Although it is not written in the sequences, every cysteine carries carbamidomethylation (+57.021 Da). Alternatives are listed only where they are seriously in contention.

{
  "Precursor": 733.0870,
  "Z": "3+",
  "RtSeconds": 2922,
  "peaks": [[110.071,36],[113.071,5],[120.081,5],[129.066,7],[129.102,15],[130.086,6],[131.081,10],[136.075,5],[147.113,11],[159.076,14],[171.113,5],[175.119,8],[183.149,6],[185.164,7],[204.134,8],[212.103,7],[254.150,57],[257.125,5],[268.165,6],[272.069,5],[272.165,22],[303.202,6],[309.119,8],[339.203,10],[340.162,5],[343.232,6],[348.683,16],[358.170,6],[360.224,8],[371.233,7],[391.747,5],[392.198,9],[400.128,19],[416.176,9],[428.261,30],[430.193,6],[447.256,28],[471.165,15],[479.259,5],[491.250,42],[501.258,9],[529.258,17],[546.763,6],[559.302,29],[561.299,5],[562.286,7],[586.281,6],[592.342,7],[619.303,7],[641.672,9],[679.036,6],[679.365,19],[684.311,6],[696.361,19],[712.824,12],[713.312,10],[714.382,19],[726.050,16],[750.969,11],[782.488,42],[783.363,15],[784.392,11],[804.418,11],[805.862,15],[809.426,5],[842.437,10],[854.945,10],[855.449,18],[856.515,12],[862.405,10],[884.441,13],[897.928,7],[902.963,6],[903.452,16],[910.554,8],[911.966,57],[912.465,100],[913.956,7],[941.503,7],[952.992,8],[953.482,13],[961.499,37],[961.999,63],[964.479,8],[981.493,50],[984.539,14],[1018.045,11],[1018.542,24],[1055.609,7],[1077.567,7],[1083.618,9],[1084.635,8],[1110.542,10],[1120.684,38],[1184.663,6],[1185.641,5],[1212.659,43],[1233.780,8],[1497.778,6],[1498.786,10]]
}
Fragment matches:
y1 147.113
y7 782.488
y7++ 391.747
y8 910.554
y10 1120.684
y11 1233.780
y14++ 750.969
y16++ 856.515
b2 129.066
b3 257.125
b4 358.170
b10 964.479
b11 1077.567
y1-H2O 129.102
y1-NH3 130.086
b4-H2O 340.162
Peptide call: AGQTQPNPGILPIQPALTPRK
Confidence in the match: very likely, 90%
Mods: none; Molecular formula: C98H165N29O28; Calculated mass: 2196.2379 Da; Explained intensity: 13%; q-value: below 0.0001; Precursor neutral mass: 2196.239 Da; Order not shown by the fragments: A1-G2, P6-N7, P8-I10, P12-I13, P15-R20

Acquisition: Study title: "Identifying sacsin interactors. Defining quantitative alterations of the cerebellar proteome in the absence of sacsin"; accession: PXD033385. The study covers Homo sapiens and Mus musculus. Recorded for this sample: strain: C57BL/6; material: cerebellum; genotype: wild type; extract: whole tissue lysate (8 M urea); method: Orbitrap Exploris 480. Protease for the digest: trypsin. MS2 fragmentation method: HCD.